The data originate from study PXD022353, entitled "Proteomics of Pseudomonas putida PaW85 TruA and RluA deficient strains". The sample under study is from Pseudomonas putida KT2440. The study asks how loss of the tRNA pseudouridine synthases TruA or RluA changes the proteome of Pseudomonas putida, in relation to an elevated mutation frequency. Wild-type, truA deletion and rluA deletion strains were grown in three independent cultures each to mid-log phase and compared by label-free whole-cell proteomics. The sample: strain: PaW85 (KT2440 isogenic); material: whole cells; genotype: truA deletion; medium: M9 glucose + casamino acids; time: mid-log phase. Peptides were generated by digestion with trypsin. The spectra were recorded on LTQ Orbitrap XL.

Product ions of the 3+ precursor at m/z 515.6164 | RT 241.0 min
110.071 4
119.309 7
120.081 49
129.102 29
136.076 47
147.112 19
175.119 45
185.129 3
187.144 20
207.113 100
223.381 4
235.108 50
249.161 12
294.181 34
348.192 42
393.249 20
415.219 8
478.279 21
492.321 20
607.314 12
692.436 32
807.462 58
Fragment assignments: 120.081 = imm. F, 129.102 = y1-H2O, 136.076 = imm. Y, 147.112 = y1, 207.113 = a2, 235.108 = b2, 294.181 = y2, 348.192 = b3, 393.249 = y3, 415.219 = int(DSLV), 492.321 = y4, 692.436 = y6, 807.462 = y7
Top candidate: SFLYNIDSLVVFK, 99%
Mods: none | Molecular formula: C75H113N15O20 | Precursor mass error: -0.8 ppm | Explained intensity: 80% | Backbone bonds with an ion: 8 of 12 | Protein: Mannose/glucose ABC transporter, glucose-binding periplasmic protein (gtsA, Q88P38) | Position in protein: 300-312 | Organism: Pseudomonas putida | Measured neutral mass: 1543.827 Da